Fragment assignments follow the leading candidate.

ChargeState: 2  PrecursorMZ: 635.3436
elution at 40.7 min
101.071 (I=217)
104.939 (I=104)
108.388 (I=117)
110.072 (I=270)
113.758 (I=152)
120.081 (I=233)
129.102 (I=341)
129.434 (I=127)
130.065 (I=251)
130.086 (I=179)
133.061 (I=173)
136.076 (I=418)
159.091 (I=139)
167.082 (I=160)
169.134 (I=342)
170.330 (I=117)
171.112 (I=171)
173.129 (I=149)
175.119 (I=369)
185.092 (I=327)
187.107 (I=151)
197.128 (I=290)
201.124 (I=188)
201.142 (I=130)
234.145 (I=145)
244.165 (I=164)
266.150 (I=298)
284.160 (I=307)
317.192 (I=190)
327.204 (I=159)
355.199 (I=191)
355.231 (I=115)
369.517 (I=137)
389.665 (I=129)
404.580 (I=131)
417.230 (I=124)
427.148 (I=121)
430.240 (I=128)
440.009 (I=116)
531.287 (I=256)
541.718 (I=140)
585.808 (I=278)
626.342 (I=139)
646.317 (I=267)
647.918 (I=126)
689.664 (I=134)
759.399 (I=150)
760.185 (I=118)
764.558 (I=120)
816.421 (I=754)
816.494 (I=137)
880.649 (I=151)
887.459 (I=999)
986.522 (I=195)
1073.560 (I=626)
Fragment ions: 167.082 [internal-PS-H2O]; 169.134 [a2]; 171.112 [internal-VA]; 175.119 [y1]; 185.092 [internal-PS]; 187.107 [internal-SV]; 197.128 [b2]; 266.150 [b3-H2O]; 284.160 [b3]; 317.192 [y3]; 355.199 [internal-PSVA]; 531.287 [y5]; 585.808 [y12 2+]; 626.342 [p-H2O 2+]; 646.317 [y6]; 759.399 [y7]; 816.421 [y8]; 887.459 [y9]; 986.522 [y10]; 1073.560 [y11]
Shortlist:
1. VPSVAGLDVDAAR | very high
Elemental formula: C54H92N16O19
Precursor mass error: +0.1 ppm
Share of listed intensity explained: 53%
Bonds covered: 10 of 12
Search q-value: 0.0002
Protein: Murein polymerase (ponA2, A0A5R1Z6W3)
Position in protein: 703-715
Taxon: Mycobacterium tuberculosis
Stretches of unproven order: V9-D10

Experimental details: Species in the dataset: Homo sapiens and Mycobacterium tuberculosis H37Rv. Proteins were cut into peptides with trypsin. Analysis was carried out on Q Exactive HF-X.